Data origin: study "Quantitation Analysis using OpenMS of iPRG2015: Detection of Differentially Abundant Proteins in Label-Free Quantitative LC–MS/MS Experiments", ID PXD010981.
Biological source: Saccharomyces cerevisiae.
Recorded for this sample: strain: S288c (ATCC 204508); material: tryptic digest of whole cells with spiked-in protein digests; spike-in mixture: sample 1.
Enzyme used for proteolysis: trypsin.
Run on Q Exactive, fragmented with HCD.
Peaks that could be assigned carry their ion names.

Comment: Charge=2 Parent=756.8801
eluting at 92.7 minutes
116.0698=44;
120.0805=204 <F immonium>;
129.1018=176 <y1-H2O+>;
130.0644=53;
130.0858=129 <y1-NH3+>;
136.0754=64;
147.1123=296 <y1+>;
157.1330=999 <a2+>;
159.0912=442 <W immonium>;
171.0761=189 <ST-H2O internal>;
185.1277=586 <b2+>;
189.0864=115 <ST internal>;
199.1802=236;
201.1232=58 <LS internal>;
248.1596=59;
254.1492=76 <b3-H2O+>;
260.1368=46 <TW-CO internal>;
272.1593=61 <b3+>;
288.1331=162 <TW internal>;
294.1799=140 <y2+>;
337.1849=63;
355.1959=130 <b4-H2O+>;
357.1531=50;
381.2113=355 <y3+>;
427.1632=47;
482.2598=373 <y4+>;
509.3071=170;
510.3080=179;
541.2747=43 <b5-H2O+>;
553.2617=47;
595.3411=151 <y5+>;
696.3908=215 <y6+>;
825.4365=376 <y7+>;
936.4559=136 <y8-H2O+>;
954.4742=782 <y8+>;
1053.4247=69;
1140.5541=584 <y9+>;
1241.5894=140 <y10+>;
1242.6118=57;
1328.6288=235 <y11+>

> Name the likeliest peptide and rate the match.
1. ALSTWEETLTSFK [99%]

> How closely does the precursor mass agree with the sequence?
With a calculated m/z of 756.8827, the error comes to -3.4 ppm.

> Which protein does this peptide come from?
Heat shock protein 70 homolog LHS1 (LHS1, P36016), residues 746 to 758.

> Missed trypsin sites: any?
No, none.

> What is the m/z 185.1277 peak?
m/z 185.1277 is labelled b2+, which refers to the first 2 residues (AL), charge 1+.